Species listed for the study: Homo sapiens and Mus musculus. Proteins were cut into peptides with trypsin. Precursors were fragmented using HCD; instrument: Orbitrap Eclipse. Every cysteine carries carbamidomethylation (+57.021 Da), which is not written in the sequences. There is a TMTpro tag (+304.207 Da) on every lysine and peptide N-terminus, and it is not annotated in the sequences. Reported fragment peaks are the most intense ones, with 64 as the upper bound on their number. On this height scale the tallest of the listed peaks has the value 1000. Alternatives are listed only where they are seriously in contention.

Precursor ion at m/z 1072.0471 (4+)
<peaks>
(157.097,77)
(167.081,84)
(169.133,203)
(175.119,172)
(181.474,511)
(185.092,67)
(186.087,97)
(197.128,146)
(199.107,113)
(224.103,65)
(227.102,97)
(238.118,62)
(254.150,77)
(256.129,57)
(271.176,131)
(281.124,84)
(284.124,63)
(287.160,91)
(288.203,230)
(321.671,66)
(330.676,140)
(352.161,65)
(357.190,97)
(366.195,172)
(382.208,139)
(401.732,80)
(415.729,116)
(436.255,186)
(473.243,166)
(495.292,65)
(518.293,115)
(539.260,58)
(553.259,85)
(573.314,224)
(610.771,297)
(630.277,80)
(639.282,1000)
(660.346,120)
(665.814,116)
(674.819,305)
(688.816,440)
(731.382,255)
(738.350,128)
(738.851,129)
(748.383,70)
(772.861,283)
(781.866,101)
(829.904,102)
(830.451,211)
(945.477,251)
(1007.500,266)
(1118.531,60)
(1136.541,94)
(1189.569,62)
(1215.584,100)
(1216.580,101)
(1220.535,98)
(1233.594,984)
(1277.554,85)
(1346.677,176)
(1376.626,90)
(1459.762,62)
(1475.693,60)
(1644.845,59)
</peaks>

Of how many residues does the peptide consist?
It contains 39 residues.

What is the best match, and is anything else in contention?
MHSAVDCN[Deamidated]GVVSLVGGPSALTSPVGQLLPEGTTTETEIR, high, 99%

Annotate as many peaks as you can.
157.097 internal GV
167.081 internal PS-H2O
169.133 internal PV-CO
175.119 y1
185.092 internal PS
186.087 internal GQ
197.128 internal PV
199.107 internal PE-CO
227.102 internal PE
238.118 internal PSA-H2O
254.150 internal PVG
256.129 internal PSA
271.176 y2-NH3
284.124 internal PEG
287.160 b2(2+)
288.203 y2
321.671 b3-H2O(2+)
330.676 b3(2+)
357.190 b4-H2O(2+)
366.195 b4(2+)
382.208 internal PVGQ
415.729 b5(2+)
436.255 b1
473.243 b6(2+)
495.292 internal PVGQL
518.293 y4
553.259 b7(2+)
573.314 b2
610.771 b8(2+)
630.277 b9-H2O(2+)
639.282 b9(2+)
660.346 b3
688.816 b10(2+)
731.382 b4
738.350 b11(2+)
738.851 b11(2+) 13C
748.383 y6
772.861 b12-H2O(2+)
781.866 b12(2+)
830.451 b5
945.477 b6
1007.500 y9
1118.531 y10-H2O
1136.541 y10
1215.584 y11-H2O
1216.580 y11-H2O 13C
1220.535 b8
1233.594 y11
1277.554 b9
1346.677 y12
1376.626 b10
1459.762 y13
1475.693 b11
1644.845 y15